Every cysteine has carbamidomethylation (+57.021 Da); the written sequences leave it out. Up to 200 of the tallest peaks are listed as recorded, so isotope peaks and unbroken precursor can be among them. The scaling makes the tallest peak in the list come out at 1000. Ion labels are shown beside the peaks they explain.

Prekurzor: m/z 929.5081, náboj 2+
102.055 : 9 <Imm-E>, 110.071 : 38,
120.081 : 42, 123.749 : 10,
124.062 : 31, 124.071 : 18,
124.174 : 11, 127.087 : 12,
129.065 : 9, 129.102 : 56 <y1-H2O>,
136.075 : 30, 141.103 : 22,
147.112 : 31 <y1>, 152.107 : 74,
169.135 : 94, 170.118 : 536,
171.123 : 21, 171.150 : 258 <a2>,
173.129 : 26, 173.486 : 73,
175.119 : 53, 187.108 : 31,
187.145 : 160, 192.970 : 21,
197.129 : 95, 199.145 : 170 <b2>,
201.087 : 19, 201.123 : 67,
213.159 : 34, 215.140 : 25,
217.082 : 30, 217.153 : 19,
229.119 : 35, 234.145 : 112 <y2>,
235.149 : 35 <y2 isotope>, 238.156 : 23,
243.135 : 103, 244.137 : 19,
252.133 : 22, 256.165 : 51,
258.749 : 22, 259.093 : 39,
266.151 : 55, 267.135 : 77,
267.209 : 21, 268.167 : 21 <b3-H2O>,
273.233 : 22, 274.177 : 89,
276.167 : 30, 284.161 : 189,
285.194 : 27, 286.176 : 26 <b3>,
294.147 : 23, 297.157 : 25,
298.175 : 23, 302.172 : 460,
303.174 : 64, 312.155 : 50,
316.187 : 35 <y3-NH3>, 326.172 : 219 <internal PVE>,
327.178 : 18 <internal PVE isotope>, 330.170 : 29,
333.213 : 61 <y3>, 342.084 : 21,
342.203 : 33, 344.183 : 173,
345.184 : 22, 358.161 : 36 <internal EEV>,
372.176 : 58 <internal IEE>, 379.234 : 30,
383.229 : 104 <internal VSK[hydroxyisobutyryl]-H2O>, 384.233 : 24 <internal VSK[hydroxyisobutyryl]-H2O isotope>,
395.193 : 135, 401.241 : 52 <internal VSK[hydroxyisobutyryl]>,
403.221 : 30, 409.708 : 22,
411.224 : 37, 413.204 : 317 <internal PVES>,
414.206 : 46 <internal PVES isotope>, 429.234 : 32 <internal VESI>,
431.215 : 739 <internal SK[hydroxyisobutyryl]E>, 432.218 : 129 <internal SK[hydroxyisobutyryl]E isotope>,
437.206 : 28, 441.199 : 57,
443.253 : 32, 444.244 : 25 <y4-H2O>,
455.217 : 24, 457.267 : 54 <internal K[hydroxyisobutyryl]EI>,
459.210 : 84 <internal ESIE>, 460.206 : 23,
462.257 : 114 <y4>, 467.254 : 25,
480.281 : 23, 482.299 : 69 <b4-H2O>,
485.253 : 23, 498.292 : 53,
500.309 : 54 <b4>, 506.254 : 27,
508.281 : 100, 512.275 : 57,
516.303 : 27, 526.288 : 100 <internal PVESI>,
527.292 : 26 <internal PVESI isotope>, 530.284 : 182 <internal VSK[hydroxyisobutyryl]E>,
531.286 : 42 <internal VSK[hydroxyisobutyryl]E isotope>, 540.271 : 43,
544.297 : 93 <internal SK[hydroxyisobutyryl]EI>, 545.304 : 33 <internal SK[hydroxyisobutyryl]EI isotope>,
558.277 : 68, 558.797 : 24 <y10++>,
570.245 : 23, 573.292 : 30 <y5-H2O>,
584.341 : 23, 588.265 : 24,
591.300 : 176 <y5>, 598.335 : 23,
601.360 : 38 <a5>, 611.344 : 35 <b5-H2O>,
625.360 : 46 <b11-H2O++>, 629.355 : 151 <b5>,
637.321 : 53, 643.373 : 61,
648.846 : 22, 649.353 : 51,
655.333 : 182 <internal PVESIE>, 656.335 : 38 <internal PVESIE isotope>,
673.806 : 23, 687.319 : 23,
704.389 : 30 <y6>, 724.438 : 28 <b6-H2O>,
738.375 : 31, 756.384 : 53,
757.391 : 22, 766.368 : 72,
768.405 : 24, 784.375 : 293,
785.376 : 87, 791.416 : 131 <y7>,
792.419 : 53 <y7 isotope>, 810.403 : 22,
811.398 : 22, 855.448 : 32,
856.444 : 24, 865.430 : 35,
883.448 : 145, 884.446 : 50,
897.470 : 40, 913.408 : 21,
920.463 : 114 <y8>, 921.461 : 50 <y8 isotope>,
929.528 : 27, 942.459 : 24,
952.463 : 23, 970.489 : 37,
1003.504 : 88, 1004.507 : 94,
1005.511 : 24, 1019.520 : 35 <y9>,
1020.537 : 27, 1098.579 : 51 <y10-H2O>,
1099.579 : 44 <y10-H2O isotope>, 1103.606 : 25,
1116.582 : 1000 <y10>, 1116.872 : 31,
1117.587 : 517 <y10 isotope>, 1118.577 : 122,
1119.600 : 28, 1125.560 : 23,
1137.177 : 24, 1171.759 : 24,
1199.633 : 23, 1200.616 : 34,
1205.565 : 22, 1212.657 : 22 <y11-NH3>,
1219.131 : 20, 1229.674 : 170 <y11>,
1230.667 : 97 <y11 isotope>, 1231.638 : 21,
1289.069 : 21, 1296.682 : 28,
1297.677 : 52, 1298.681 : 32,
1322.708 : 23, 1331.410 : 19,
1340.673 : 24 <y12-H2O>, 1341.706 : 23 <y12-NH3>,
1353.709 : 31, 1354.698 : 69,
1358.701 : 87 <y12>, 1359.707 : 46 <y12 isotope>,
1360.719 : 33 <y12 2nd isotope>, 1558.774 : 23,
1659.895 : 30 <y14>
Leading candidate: VVSK[hydroxyisobutyryl]EIPVESIEEVSK - 90%
PTMs: hydroxyisobutyrylation on K4; Calculated mass: 1856.9983 Da; Backbone bonds with an ion: 14 of 15; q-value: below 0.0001; Protein match: Protein O-GlcNAcase (Oga, Q9EQQ9); Position in protein: 254-269; Taxon: Mus musculus

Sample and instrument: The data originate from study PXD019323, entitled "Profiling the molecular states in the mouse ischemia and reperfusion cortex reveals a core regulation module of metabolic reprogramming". The sample analysed here came from Mus musculus. For digestion, trypsin was used. Instrument: Q Exactive Plus (fragmentation by HCD).